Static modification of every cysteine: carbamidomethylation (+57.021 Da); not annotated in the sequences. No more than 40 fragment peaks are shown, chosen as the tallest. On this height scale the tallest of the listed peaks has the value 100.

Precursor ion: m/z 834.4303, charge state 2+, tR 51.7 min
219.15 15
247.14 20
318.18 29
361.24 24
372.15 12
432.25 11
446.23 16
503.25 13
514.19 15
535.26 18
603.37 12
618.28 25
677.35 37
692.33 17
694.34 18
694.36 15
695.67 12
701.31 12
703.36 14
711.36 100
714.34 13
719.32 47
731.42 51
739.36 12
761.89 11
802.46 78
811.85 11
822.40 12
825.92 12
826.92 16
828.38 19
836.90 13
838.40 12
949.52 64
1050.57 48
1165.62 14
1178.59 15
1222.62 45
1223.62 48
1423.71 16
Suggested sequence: FVAQGDTFAQLETLK
Confidence in the match: 99%
Also possible: none
Mods: none
Monoisotopic mass: 1666.8566 Da
Error: -6.3 ppm
Matched intensity: 70%
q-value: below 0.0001
Measured neutral mass: 1666.846 Da
Peak labels: y13++ at 711.36; y7 at 802.46; y8 at 949.52; y6 at 731.42; y11 isotope at 1223.62; y9 at 1050.57; b7 at 719.32; y11 at 1222.62; b3 at 318.18; b6 at 618.28; y3 at 361.24; b2 at 247.14; b4 at 446.23; a2 at 219.15; b11 at 1178.59; y10 at 1165.62; b5 at 503.25; internal AQGD at 372.15; y5 at 603.37; precursor-NH3++ at 825.92; b7-H2O at 701.31

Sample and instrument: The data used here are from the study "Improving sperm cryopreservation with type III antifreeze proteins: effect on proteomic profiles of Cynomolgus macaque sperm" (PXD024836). The sample: organism: Macaca fascicularis; material: sperm. The protease used was trypsin. Acquisition instrument: timsTOF Pro.